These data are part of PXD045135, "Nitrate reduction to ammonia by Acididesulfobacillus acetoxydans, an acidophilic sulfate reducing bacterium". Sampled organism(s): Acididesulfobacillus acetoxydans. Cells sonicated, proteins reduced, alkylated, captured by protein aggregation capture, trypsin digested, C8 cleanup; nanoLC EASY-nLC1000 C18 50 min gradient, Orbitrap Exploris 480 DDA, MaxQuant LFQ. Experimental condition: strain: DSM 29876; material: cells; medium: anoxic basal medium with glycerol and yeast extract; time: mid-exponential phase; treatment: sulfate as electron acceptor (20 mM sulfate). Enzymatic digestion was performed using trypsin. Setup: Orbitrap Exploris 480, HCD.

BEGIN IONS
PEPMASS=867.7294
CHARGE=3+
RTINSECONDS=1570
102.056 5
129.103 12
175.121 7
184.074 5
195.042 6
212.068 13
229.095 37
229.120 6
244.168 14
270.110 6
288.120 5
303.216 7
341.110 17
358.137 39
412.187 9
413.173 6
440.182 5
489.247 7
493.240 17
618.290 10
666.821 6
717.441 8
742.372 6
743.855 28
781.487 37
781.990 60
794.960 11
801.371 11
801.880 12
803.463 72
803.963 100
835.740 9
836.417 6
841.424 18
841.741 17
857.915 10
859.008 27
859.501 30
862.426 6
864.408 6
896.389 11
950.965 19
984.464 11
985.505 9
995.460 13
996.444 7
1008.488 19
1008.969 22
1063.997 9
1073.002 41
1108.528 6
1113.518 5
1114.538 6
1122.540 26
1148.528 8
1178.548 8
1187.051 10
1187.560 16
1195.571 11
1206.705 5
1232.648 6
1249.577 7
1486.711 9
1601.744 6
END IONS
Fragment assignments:
ion	m/z
E immonium	102.06
y1	175.12
b2-NH3	212.07
b2	229.10
DGP internal	270.11
b3-NH3	341.11
b3	358.14
b4-NH3	440.18
y4	489.25
y5	618.29
y11++	666.82
y13++	743.86
y14++	801.37
y15++	857.92
y7	896.39
y17++	950.97
y8	995.46
y18++	1008.49
y19-H2O++	1064.00
y19++	1073.00
y9	1108.53
y20-H2O++	1113.52
y20++	1122.54
b21-NH3++	1148.53
y10-NH3	1178.55
y21++	1187.05
y21++ isotope	1187.56
y10	1195.57
y13	1486.71
y14	1601.74
Candidates, best first:
1) NNEVEDSVIDGPHSIVYDEAENR | 99%
Modifications: none | Formula: C108H165N31O44 | Calculated mass: 2600.1627 Da | Error: +1.4 ppm | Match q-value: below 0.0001 | Protein match: Aspartate carbamoyltransferase (DEACI_0289, A0A8S0Y0B3) | Order not fixed by the main ion series: S7-V8, G11-P12, Y17-D18, A20-N22